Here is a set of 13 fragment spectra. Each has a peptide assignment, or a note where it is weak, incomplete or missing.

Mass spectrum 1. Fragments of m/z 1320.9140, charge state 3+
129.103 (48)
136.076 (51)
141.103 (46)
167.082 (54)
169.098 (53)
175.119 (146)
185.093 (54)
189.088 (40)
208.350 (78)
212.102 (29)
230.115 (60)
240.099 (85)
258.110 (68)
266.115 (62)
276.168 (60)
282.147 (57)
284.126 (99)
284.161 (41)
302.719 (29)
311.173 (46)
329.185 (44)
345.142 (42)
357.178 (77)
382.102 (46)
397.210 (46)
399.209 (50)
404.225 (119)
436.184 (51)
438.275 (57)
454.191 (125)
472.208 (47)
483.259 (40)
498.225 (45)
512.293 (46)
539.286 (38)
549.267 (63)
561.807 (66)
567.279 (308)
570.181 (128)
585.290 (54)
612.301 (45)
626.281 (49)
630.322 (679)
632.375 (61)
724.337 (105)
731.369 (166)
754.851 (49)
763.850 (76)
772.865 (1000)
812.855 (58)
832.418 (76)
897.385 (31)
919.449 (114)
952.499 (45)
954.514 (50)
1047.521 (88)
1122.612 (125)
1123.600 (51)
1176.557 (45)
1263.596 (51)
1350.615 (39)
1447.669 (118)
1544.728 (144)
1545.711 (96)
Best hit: STS[Phospho]VDLPSLGQEGMEYANITENPPSSEQSTTPEQTR (favoured, 75%) / S[Phospho]TSVDLPSLGQEGMEYANITENPPSSEQSTTPEQTR (outside chance, 15%) / ST[Phospho]SVDLPSLGQEGMEYANITENPPSSEQSTTPEQTR (outside chance, 5%)
Interpreted peaks for the first candidate:
m/z 136.076: immonium Y
m/z 167.082: int. PS-H2O
m/z 175.119: y1+
m/z 185.093: int. PS
m/z 189.088: b2+
m/z 212.102: int. NP
m/z 230.115: int. QT
m/z 258.110: b3-H3PO4+
m/z 276.168: y2+
m/z 282.147: int. PPS
m/z 311.173: int. NIT-H2O
m/z 329.185: int. NIT
m/z 345.142: int. TEN
m/z 357.178: b4-H3PO4+
m/z 382.102: int. S[Phospho]VD
m/z 404.225: y3+
m/z 472.208: b5-H3PO4+
m/z 483.259: int. PSLGQ
m/z 570.181: b5+
m/z 585.290: b6-H3PO4+
m/z 612.301: int. PSLGQE
m/z 626.281: int. PPSSEQ
m/z 630.322: y5+
m/z 724.337: y13++
m/z 731.369: y6+
m/z 763.850: y14-H2O++
m/z 772.865: y14++
m/z 832.418: y7+
m/z 919.449: y8+
m/z 1047.521: y9+
m/z 1176.557: y10+
m/z 1263.596: y11+
m/z 1350.615: y12+
m/z 1447.669: y13+
m/z 1544.728: y14+

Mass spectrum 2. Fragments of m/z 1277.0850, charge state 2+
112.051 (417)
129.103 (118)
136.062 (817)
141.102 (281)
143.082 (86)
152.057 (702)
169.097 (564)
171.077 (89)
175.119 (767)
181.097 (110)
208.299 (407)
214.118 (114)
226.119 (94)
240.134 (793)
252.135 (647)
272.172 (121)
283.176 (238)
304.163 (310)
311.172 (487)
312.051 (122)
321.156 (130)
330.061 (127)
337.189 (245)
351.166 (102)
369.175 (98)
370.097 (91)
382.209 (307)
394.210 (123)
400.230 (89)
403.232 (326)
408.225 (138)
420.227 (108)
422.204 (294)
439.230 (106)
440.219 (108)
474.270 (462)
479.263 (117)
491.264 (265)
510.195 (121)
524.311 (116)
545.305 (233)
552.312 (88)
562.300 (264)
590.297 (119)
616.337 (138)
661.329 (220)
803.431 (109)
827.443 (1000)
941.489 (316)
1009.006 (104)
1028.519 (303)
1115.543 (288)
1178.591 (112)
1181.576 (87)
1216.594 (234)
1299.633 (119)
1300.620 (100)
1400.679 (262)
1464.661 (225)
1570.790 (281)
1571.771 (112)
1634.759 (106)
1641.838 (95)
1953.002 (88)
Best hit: TST[Phospho]PAPAAAAGLTM[Oxidation]TSSNPNAAAVER (uncertain, 40%) / TS[Phospho]TPAPAAAAGLTM[Oxidation]TSSNPNAAAVER (outside chance, 35%) / T[Phospho]STPAPAAAAGLTM[Oxidation]TSSNPNAAAVER (outside chance, 20%)
Interpreted peaks for the first candidate:
m/z 171.077: b2-H2O+
m/z 175.119: y1+
m/z 214.118: int. AAA
m/z 240.134: int. APA
m/z 304.163: y2+
m/z 311.172: int. APAA
m/z 337.189: int. PAPA
m/z 369.175: b4-H3PO4+
m/z 370.097: b3+
m/z 382.209: int. PAAAA
m/z 403.232: y3+
m/z 408.225: int. PAPAA
m/z 439.230: int. PAAAAG
m/z 440.219: b5-H3PO4+
m/z 474.270: y4+
m/z 479.263: int. PAPAAA
m/z 545.305: y5+
m/z 616.337: y6+
m/z 827.443: y8+
m/z 941.489: y9+
m/z 1028.519: y10+
m/z 1115.543: y11+
m/z 1216.594: y12+
m/z 1299.633: y13-CH4SO+
m/z 1400.679: y14-CH4SO+
m/z 1464.661: y14+
m/z 1570.790: y16-CH4SO+
m/z 1634.759: y16+

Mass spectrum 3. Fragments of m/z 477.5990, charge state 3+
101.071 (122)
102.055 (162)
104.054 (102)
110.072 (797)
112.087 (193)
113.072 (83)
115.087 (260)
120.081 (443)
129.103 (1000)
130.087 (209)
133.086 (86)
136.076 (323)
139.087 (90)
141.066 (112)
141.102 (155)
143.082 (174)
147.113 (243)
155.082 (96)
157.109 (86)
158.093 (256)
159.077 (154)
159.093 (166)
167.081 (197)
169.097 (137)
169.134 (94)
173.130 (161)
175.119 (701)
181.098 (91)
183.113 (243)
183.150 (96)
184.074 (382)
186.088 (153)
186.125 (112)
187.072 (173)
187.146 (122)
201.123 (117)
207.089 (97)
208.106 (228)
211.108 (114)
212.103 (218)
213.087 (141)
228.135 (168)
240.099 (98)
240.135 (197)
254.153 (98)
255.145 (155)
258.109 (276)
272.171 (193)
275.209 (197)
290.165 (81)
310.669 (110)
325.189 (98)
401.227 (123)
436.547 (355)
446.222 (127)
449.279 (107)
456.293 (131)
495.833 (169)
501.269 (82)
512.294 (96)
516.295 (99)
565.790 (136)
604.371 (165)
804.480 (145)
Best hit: LNAADAASLSIEKK (probable, 90%)
Elemental formula: C61H107N17O22
Interpreted peaks:
m/z 102.055: immonium E
m/z 129.103: y1-H2O+
m/z 130.087: y1-NH3+
m/z 147.113: y1+
m/z 211.108: b2-NH3+
m/z 228.135: b2+
m/z 275.209: y2+
m/z 604.371: y5+
m/z 804.480: y7+

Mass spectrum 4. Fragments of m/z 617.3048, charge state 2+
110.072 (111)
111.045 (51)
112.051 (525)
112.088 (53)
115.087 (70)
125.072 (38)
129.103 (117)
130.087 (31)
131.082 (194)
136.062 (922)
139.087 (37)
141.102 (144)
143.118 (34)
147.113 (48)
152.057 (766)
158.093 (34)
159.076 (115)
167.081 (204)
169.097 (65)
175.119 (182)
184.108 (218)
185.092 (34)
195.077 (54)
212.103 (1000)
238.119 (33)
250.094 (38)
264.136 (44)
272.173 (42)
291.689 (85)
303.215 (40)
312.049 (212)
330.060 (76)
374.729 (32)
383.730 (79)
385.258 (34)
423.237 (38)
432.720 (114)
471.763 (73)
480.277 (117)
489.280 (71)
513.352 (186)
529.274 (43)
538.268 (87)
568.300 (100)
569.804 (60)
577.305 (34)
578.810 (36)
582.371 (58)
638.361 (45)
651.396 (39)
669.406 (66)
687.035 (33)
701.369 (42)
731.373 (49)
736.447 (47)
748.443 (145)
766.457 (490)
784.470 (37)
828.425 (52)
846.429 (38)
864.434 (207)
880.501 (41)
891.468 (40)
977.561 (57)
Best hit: SAPNPSS[Phospho]PIRK (secure, 98%)
Elemental formula: C49H85N16O19P
Interpreted peaks:
m/z 112.088: immonium R-NH3
m/z 129.103: y1-H2O+
m/z 130.087: y1-NH3+
m/z 131.082: a2+
m/z 147.113: y1+
m/z 159.076: b2+
m/z 238.119: b3-H2O+
m/z 291.689: y5-H3PO4++
m/z 303.215: y2+
m/z 383.730: y7-H3PO4++
m/z 432.720: y7++
m/z 489.280: y9-H3PO4++
m/z 513.352: y4+
m/z 538.268: y9++
m/z 582.371: y5-H3PO4+
m/z 669.406: y6-H3PO4+
m/z 766.457: y7-H3PO4+
m/z 846.429: y7-H2O+
m/z 864.434: y7+
m/z 880.501: y8-H3PO4+
m/z 977.561: y9-H3PO4+

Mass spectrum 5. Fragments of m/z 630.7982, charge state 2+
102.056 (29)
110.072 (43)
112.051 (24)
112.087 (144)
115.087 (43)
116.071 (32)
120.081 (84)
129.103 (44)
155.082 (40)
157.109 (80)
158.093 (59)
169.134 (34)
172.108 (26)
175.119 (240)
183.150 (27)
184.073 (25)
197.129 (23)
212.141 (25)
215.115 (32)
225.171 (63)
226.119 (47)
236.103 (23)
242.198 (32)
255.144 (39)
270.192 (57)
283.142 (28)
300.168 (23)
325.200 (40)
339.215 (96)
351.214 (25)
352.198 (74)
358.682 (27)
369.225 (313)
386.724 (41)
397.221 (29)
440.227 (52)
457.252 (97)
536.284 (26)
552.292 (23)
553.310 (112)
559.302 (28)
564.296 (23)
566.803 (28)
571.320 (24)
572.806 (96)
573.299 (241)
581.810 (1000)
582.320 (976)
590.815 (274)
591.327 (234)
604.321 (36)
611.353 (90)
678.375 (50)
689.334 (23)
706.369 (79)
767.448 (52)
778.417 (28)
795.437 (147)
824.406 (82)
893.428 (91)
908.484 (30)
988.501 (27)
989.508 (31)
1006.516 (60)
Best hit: RLS[Phospho]GYFPGAGR (secure, 99%)
Elemental formula: C53H82N17O17P
Interpreted peaks:
m/z 112.087: immonium R-NH3
m/z 120.081: immonium F
m/z 157.109: y1-H2O+
m/z 158.093: y1-NH3+
m/z 175.119: y1+
m/z 215.115: y2-NH3+
m/z 226.119: int. PGA
m/z 242.198: a2+
m/z 270.192: b2+
m/z 283.142: int. PGAG
m/z 339.215: b3-H3PO4+
m/z 440.227: y5-NH3+
m/z 457.252: y5+
m/z 559.302: b5-H3PO4+
m/z 581.810: p-H3PO4++
m/z 604.321: y6+
m/z 706.369: b6-H3PO4+
m/z 824.406: y8+
m/z 893.428: y9-H3PO4+
m/z 988.501: b10-H3PO4+
m/z 989.508: b10-H3PO4+ 13C
m/z 1006.516: y10-H3PO4+

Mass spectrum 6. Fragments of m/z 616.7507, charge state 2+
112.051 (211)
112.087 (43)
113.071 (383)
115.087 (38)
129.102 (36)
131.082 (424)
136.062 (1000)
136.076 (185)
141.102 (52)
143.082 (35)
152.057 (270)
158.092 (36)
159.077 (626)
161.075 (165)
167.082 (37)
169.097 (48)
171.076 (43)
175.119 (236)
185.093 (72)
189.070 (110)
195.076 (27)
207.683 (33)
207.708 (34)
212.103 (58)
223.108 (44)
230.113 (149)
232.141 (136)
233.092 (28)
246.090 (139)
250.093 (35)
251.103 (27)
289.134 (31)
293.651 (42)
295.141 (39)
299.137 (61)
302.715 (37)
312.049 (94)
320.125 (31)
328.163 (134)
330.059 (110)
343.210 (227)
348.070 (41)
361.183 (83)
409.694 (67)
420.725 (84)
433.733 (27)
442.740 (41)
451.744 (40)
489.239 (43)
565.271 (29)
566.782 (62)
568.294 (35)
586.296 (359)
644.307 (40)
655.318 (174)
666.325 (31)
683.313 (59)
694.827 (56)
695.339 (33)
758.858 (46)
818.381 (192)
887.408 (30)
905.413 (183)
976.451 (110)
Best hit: SAASYS[Phospho]PQEGR (secure, 99%)
Elemental formula: C47H74N15O22P
Interpreted peaks:
m/z 112.087: immonium R-NH3
m/z 115.087: int. AA-CO
m/z 131.082: a2+
m/z 136.076: immonium Y
m/z 143.082: int. AA
m/z 158.092: y1-NH3+
m/z 159.077: b2+
m/z 175.119: y1+
m/z 212.103: b3-H2O+
m/z 223.108: int. SY-CO
m/z 230.113: b3+
m/z 232.141: y2+
m/z 233.092: int. SY-H2O
m/z 251.103: int. SY
m/z 293.651: y5++
m/z 299.137: b4-H2O+
m/z 328.163: y6-H3PO4++
m/z 361.183: y3+
m/z 409.694: y7-H3PO4++
m/z 489.239: y4+
m/z 586.296: y5+
m/z 655.318: y6-H3PO4+
m/z 818.381: y7-H3PO4+
m/z 905.413: y8-H3PO4+
m/z 976.451: y9-H3PO4+

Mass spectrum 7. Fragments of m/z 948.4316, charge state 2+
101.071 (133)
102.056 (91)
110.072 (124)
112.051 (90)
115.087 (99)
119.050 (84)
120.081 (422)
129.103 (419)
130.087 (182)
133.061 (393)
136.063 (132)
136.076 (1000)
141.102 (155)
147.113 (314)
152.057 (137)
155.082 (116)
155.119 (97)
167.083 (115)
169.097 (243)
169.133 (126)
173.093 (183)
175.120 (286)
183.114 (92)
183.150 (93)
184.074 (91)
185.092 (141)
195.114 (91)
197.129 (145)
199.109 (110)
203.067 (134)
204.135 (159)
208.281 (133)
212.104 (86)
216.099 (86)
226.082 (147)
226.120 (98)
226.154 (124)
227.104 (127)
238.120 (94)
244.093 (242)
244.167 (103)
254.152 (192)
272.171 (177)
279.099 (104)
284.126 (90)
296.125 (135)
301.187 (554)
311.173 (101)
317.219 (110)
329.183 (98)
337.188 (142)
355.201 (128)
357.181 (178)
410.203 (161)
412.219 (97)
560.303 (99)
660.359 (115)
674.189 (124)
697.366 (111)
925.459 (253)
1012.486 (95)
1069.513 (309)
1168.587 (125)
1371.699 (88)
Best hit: S[Phospho]SSLATTVGSPMHQDGLK (uncertain, 45%) / SSS[Phospho]LATTVGSPMHQDGLK (outside chance, 15%) / SSSLAT[Phospho]TVGSPMHQDGLK (outside chance, 15%) / SSSLATT[Phospho]VGSPMHQDGLK (outside chance, 15%)
Interpreted peaks for the first candidate:
m/z 101.071: immonium Q
m/z 110.072: immonium H
m/z 129.103: y1-H2O+
m/z 130.087: y1-NH3+
m/z 147.113: y1+
m/z 244.093: b3-H3PO4+
m/z 317.219: y3+
m/z 357.181: b4-H3PO4+
m/z 560.303: y5+
m/z 697.366: y6+
m/z 925.459: y8+
m/z 1012.486: y9+
m/z 1069.513: y10+
m/z 1168.587: y11+

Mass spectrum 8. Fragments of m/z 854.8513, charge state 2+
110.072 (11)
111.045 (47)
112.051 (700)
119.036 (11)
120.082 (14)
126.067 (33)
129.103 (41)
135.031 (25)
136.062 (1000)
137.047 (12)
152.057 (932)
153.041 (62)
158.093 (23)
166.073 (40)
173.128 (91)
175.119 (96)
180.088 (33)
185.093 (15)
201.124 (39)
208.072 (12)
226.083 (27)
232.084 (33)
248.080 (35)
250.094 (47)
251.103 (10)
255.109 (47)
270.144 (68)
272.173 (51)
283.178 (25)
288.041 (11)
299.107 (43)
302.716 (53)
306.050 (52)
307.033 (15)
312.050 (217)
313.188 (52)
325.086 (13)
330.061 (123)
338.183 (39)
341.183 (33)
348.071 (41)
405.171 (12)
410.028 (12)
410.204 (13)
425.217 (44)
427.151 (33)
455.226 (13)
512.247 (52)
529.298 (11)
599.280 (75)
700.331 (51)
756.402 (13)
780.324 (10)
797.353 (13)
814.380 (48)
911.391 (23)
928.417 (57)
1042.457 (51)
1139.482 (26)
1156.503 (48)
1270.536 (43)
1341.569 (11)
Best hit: SLS[Phospho]ANNNNNTSSSYR (probable, 90%) / S[Phospho]LSANNNNNTSSSYR (outside chance, 10%)
Elemental formula: C63H102N23O31P
Interpreted peaks for the first candidate:
m/z 158.093: y1-NH3+
m/z 173.128: a2+
m/z 175.119: y1+
m/z 201.124: b2+
m/z 270.144: b3-H3PO4+
m/z 338.183: y2+
m/z 341.183: b4-H3PO4+
m/z 425.217: y3+
m/z 455.226: b5-H3PO4+
m/z 512.247: y4+
m/z 599.280: y5+
m/z 700.331: y6+
m/z 797.353: b8-H3PO4+
m/z 814.380: y7+
m/z 911.391: b9-H3PO4+
m/z 928.417: y8+
m/z 1042.457: y9+
m/z 1139.482: y10-NH3+
m/z 1156.503: y10+
m/z 1270.536: y11+
m/z 1341.569: y12+

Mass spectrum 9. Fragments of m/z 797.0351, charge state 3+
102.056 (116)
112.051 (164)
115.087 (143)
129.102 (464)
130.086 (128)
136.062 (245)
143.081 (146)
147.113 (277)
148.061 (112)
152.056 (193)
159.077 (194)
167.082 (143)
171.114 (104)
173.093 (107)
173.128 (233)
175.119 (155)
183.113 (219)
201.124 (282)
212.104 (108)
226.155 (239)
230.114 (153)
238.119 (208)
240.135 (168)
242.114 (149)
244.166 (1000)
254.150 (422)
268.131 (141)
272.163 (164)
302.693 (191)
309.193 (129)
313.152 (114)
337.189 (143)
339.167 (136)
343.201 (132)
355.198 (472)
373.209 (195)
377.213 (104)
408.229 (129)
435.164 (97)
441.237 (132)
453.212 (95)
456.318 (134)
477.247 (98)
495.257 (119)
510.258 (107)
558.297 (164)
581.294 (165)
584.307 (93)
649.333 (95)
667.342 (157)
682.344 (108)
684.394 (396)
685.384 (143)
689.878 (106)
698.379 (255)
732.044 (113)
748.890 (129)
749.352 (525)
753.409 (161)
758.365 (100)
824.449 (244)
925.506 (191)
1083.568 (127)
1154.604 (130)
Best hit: LSAASTAT[Phospho]PSAVASATAS[Phospho]PTLEPK (uncertain, 45%) / LSAASTATPS[Phospho]AVASATAS[Phospho]PTLEPK (outside chance, 30%) / LSAAST[Phospho]ATPSAVASATAS[Phospho]PTLEPK (outside chance, 15%) / LSAAS[Phospho]TATPSAVASATAS[Phospho]PTLEPK (outside chance, 5%)
Interpreted peaks for the first candidate:
m/z 102.056: immonium E
m/z 115.087: int. AA-CO
m/z 129.102: y1-H2O+
m/z 130.086: y1-NH3+
m/z 143.081: int. AA
m/z 147.113: y1+
m/z 159.077: int. SA
m/z 171.114: int. AV
m/z 173.093: int. TA
m/z 173.128: a2+
m/z 183.113: b2-H2O+
m/z 201.124: b2+
m/z 212.104: int. SAA-H2O
m/z 226.155: y2-H2O+
m/z 230.114: int. SAA
m/z 244.166: y2+
m/z 254.150: b3-H2O+
m/z 272.163: b3+
m/z 343.201: b4+
m/z 355.198: y3-H2O+
m/z 373.209: y3+
m/z 377.213: y7-H3PO4++
m/z 441.237: int. PTLE
m/z 584.307: b7-H2O+
m/z 684.394: y6+
m/z 753.409: y7-H3PO4+
m/z 824.449: y8-H3PO4+
m/z 925.506: y9-H3PO4+
m/z 1083.568: y11-H3PO4+
m/z 1154.604: y12-H3PO4+

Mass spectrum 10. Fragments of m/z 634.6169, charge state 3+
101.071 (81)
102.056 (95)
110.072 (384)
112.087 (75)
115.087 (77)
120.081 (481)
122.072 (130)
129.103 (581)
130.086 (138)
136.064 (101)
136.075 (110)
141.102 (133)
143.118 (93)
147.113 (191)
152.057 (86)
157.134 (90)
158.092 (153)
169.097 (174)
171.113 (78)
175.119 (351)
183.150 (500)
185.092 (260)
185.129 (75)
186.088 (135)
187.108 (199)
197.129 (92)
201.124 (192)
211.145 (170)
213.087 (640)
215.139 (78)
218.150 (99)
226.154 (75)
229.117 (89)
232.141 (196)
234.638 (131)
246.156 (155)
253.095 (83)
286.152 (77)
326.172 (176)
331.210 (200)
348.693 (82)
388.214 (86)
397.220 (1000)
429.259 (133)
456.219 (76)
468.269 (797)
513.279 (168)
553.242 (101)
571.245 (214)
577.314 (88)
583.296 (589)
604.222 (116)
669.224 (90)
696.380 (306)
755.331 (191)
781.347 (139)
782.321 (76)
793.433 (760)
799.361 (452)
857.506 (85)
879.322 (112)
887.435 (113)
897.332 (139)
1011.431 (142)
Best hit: ERTS[Phospho]DIDPDPLDHVGR (favoured, 65%) / ERT[Phospho]SDIDPDPLDHVGR (outside chance, 30%)
Interpreted peaks for the first candidate:
m/z 102.056: a1+
m/z 110.072: immonium H
m/z 112.087: immonium R-NH3
m/z 158.092: y1-NH3+
m/z 175.119: y1+
m/z 183.150: int. PL-CO
m/z 185.092: int. DP-CO
m/z 201.124: int. DI-CO
m/z 211.145: int. PL
m/z 213.087: int. DP
m/z 229.117: int. DI
m/z 232.141: y2+
m/z 234.638: y4++
m/z 253.095: int. DH
m/z 286.152: b2+
m/z 326.172: int. IDP
m/z 331.210: y3+
m/z 348.693: y6++
m/z 388.214: y7-H2O++
m/z 397.220: y7++
m/z 456.219: b4-H3PO4+
m/z 468.269: y4+
m/z 571.245: b5-H3PO4+
m/z 583.296: y5+
m/z 669.224: b5+
m/z 696.380: y6+
m/z 793.433: y7+
m/z 799.361: b7-H3PO4+
m/z 879.322: b7-H2O+
m/z 897.332: b7+
m/z 1011.431: b9-H3PO4+

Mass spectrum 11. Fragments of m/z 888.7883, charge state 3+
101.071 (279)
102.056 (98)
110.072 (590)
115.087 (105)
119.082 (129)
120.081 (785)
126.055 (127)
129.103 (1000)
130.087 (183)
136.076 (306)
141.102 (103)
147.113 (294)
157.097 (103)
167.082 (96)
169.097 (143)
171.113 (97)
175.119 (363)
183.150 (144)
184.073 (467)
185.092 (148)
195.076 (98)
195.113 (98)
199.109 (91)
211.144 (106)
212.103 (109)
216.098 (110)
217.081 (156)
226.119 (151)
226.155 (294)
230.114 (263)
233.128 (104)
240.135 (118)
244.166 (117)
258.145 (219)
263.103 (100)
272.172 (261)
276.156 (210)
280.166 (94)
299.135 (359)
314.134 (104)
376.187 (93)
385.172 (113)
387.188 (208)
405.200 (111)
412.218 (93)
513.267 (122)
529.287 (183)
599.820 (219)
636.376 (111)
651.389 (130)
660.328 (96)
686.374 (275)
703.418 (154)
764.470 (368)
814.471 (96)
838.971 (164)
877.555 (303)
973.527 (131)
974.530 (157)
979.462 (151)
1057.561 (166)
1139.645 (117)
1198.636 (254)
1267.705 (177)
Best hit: KPTGGPLLLFDTQPSEAKS[Phospho]LVEEK (probable, 90%)
Elemental formula: C116H191N28O41P
Interpreted peaks:
m/z 101.071: immonium Q
m/z 102.056: immonium E
m/z 120.081: immonium F
m/z 129.103: y1-H2O+
m/z 130.087: y1-NH3+
m/z 147.113: y1+
m/z 212.103: int. GGP
m/z 216.098: int. TGG
m/z 226.155: b2+
m/z 258.145: y2-H2O+
m/z 276.156: y2+
m/z 314.134: int. PSE
m/z 376.187: int. LFD
m/z 385.172: int. PSEA
m/z 387.188: y3-H2O+
m/z 405.200: y3+
m/z 513.267: int. PSEAK
m/z 599.820: y11-H3PO4++
m/z 651.389: b7+
m/z 686.374: y6-H3PO4+
m/z 764.470: b8+
m/z 814.471: y7-H3PO4+
m/z 877.555: b9+
m/z 1139.645: b11+
m/z 1198.636: y11-H3PO4+

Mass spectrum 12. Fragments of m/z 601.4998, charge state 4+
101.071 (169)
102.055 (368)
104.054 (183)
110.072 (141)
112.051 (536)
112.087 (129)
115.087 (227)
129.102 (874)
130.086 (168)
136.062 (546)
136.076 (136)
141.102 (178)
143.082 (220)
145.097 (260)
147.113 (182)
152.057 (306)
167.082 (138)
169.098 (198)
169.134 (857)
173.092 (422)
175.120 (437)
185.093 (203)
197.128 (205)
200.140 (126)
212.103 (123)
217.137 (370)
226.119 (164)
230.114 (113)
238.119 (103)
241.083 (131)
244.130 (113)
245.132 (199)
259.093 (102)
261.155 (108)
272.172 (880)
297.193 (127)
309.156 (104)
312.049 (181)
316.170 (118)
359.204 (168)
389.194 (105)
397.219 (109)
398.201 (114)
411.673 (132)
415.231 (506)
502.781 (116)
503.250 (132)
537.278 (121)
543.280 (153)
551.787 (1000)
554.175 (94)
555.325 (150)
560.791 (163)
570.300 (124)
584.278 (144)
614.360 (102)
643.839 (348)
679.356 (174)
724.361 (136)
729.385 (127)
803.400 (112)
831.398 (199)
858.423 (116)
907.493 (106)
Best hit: LMAATQEES[Phospho]DEEMEDAKPNGK (uncertain, 55%) / LMAAT[Phospho]QEESDEEMEDAKPNGK (outside chance, 30%)
Interpreted peaks for the first candidate:
m/z 101.071: immonium Q
m/z 102.055: immonium E
m/z 104.054: immonium M
m/z 129.102: y1-H2O+
m/z 130.086: y1-NH3+
m/z 147.113: y1+
m/z 217.137: a2+
m/z 245.132: b2+
m/z 316.170: b3+
m/z 397.219: y4-H2O+
m/z 398.201: y4-NH3+
m/z 415.231: y4+
m/z 614.360: y6+
m/z 729.385: y7+
m/z 858.423: y8+

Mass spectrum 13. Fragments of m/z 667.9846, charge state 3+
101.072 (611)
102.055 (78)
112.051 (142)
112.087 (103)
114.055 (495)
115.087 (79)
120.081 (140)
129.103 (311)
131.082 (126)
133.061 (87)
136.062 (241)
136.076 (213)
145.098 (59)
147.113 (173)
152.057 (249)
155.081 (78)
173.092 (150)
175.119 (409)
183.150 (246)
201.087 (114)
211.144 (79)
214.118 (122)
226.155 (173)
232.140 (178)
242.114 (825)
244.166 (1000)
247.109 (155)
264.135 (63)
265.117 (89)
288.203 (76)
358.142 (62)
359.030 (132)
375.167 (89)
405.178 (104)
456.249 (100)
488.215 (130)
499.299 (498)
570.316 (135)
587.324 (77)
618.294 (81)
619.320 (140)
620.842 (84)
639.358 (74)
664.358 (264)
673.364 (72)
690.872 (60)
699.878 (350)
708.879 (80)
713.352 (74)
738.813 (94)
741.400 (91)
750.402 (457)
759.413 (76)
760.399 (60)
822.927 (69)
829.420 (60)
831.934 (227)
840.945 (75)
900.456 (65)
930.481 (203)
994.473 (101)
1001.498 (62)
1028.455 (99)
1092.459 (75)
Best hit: [Acetyl]-AQYTASTGSSLRAS[Phospho]PNLR (probable, 95%)
Elemental formula: C80H133N26O32P
Interpreted peaks:
m/z 101.072: immonium Q
m/z 112.087: immonium R-NH3
m/z 114.055: b1+
m/z 136.076: immonium Y
m/z 145.098: int. TA-CO
m/z 155.081: int. TA-H2O
m/z 173.092: int. TA
m/z 175.119: y1+
m/z 214.118: a2+
m/z 242.114: b2+
m/z 247.109: int. YT-H2O
m/z 265.117: int. YT
m/z 288.203: y2+
m/z 405.178: b3+
m/z 488.215: b4-H2O+
m/z 499.299: y4+
m/z 570.316: y11-H3PO4++
m/z 620.842: y12-H3PO4++
m/z 639.358: y6-H3PO4+
m/z 664.358: y13-H3PO4++
m/z 699.878: y14-H3PO4++
m/z 713.352: y13++
m/z 750.402: y15-H3PO4++
m/z 831.934: y16-H3PO4++

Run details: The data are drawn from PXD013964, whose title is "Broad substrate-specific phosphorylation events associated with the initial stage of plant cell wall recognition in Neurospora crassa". The origin of the sample is Neurospora crassa. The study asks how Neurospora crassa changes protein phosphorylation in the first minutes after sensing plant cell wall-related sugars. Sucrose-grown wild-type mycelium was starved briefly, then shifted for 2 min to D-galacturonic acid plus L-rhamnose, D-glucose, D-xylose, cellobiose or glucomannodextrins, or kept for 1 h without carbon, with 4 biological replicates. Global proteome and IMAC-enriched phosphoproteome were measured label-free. Digest: trypsin. MS used: Q Exactive.